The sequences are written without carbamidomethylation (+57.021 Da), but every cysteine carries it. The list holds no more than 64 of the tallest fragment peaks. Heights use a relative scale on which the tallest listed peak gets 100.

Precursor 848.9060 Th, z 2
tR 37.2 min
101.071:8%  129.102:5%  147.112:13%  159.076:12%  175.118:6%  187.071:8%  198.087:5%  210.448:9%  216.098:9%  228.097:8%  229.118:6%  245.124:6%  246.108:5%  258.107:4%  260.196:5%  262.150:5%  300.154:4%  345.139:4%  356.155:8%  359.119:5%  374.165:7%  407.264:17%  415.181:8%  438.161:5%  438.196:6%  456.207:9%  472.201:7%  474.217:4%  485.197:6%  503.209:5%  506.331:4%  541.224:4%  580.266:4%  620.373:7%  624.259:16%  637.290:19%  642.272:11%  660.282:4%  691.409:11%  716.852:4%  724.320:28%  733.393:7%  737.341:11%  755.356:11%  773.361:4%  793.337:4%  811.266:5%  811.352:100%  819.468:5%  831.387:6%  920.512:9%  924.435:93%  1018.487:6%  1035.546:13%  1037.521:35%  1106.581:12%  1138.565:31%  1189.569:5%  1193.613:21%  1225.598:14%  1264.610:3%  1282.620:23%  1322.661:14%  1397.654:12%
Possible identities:
1. ADLDGSTIISSGGSSSSR (prob. 99%)
Mods: none; Elemental formula: C66H113N21O31; Calculated mass: 1695.7911 Da; Precursor error: +3.7 ppm; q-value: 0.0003; Protein: von Willebrand factor A domain-containing protein 7-like (LOC116305892, A0A6P8IX66); Order not shown by the fragments: A1-D2, G13-S16
Fragment matches:
159.076 a2
175.118 y1
187.071 b2
228.097 internal-GST-H2O
229.118 internal-DL
245.124 y2-NH3
246.108 internal-GST
262.150 y2
300.154 b3
415.181 b4
472.201 b5
541.224 b6-H2O
580.266 y6
637.290 y7
642.272 b7-H2O
660.282 b7
724.320 y8
755.356 b8-H2O
773.361 b8
793.337 y9-H2O
811.352 y9
924.435 y10
1037.521 y11
1138.565 y12
1225.598 y13
1264.610 y14-H2O
1282.620 y14
1397.654 y15

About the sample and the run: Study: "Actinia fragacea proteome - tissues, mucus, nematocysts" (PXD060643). The sample was sourced from Actinia fragacea. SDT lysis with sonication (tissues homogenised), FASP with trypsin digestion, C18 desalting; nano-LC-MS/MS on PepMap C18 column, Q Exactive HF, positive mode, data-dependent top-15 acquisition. Sample details: material: nematocysts; extract: SDT buffer protein extract, trypsin digest. The enzyme used for digestion was trypsin. Instrument: Q Exactive HF.